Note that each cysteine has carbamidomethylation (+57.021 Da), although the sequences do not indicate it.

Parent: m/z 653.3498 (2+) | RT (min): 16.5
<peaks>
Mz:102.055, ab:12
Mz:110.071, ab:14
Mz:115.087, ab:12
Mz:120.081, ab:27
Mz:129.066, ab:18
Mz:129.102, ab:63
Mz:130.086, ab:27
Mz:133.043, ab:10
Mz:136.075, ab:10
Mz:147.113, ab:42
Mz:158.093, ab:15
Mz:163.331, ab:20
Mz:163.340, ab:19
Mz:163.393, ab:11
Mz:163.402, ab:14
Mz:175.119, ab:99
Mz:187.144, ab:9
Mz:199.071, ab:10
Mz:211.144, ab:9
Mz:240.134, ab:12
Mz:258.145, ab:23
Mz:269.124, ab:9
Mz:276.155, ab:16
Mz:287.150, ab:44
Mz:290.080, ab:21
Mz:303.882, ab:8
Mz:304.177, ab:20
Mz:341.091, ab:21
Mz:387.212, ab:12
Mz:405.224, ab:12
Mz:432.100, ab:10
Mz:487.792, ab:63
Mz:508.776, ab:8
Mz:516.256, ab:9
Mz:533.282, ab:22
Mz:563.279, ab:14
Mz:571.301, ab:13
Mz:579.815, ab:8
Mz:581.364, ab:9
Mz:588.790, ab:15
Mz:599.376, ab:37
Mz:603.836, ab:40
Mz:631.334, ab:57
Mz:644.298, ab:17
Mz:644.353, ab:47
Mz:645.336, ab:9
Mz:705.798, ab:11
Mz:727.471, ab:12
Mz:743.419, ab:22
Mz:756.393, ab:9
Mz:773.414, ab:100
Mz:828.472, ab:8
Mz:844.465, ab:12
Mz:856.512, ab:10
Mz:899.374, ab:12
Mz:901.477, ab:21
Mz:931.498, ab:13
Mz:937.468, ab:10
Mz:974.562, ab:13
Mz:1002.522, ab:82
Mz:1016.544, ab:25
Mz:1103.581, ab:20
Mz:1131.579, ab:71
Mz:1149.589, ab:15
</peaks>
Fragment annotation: 175.12 -> y1 +R, 563.28 -> y5, 773.41 -> y7 +PI, 387.21 -> y7 2+, 901.48 -> y8 +Q, 579.82 -> y10 2+ +RT, 304.18 -> b2 +FR, 405.22 -> b3 +T, 533.28 -> b4 +Q, 743.42 -> b6 +PI, 844.47 -> b7 +T, 931.50 -> b8 +S, 1131.58 -> b10 +AE, 158.09 -> y1-NH3, 756.39 -> y7-NH3, 571.30 -> y10-NH3 2+, 287.15 -> b2-NH3, 516.26 -> b4-NH3, 1103.58 -> a10, 211.14 -> int PI, 102.06 -> E immonium, 120.08 -> F immonium
Peptide matches:
  FRTQPITSAER	near certain, 99%
Calculated mass: 1304.6837 Da; Intensity explained: 39%; Protein: Supervillin (SVIL, O95425); Neutral mass: 1304.685 Da
Probably co-isolated: ECCEKPLLEK (2+), giving 147.11 -> y1, 276.16 -> y2, 290.08 -> b2, 599.38 -> y5, 727.47 -> y6, 856.51 -> y7, 1016.54 -> y8

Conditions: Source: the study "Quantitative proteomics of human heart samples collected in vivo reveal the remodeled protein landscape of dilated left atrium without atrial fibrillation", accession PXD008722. Organism: Homo sapiens. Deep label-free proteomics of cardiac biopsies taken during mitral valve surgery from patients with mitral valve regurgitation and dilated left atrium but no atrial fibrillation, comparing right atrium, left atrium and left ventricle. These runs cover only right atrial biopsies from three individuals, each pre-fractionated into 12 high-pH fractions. Digestion was done with trypsin. Tandem mass spectra were obtained on Q Exactive by means of HCD fragmentation.